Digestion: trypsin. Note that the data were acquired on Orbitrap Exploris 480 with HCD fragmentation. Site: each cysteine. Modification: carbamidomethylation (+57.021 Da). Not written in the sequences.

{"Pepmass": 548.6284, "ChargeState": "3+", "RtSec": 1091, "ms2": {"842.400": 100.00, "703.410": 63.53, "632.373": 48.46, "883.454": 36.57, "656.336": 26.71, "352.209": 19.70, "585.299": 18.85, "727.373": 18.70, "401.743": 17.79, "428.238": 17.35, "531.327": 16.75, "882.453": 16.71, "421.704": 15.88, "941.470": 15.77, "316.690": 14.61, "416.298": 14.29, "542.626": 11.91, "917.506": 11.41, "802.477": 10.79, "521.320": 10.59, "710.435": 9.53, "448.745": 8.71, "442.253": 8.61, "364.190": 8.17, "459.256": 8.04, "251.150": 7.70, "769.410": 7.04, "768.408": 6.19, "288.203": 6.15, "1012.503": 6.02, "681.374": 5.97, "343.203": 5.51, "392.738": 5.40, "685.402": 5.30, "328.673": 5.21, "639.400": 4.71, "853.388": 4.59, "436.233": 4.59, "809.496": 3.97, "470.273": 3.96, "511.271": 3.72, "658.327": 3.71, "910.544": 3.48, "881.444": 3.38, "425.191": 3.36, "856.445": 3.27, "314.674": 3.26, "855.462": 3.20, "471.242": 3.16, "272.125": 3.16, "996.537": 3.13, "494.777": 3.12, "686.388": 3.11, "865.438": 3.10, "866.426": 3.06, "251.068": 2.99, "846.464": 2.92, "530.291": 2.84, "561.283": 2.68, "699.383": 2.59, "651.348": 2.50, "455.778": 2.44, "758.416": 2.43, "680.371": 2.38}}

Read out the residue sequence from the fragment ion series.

Precursor m/z 548.6284, charge 3+, neutral mass 1642.863 Da.

y ions, from the C-terminus, starting at water plus a proton (19.018):
y2 288.203: +269.185 = possibly L/I + R
y3 416.298: +128.095 = K
y4 531.327: +115.029 = D
y5 632.373: +101.046 = T
y6 703.410: +71.037 = A
y7 802.477: +99.067 = V
y8 917.506: +115.029 = D
MH+ minus the last y ion: 726.36 = a gap that this step does not resolve

b ladder, read from the N-terminal end, beginning with a proton (1.007):
b? 470.273: +469.266 = a gap that this step does not resolve
b? 585.299: +115.026 = D
b? 656.336: +71.037 = A
b? 727.373: +71.037 = A
b? 842.400: +115.027 = D
b? 941.470: +99.070 = V
b? 1012.503: +71.033 = A

Combined: [469.266]DAADVATDK[269.185]. These steps give only the mass of each gap.

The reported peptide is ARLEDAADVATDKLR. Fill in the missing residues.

469.266 Da is ARLE, whose residues add up to 469.265.
269.185 Da is LR, whose residues add up to 269.185.
Whole peptide: calculated 1642.864 Da, measured 1642.863.

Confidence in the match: confident
Explained peaks:
ion	m/z
b8	842.400
y6	703.410
y5	632.373
b6	656.336
y6 2+	352.209
b5	585.299
b7	727.373
y7 2+	401.743
y4	531.327
b8 2+	421.704
b9	941.470
y5 2+	316.690
y3	416.298
prec-H2O 3+	542.626
y8	917.506
y7	802.477
b7 2+	364.190
y8 2+	459.256
y2	288.203
b10	1012.503
y6-H2O 2+	343.203
y7-H2O 2+	392.738
y6-H2O	685.402
b6 2+	328.673
b4	470.273
b9 2+	471.242
y9 2+	494.777
y6-NH3	686.388
y10 2+	530.291
a7	699.383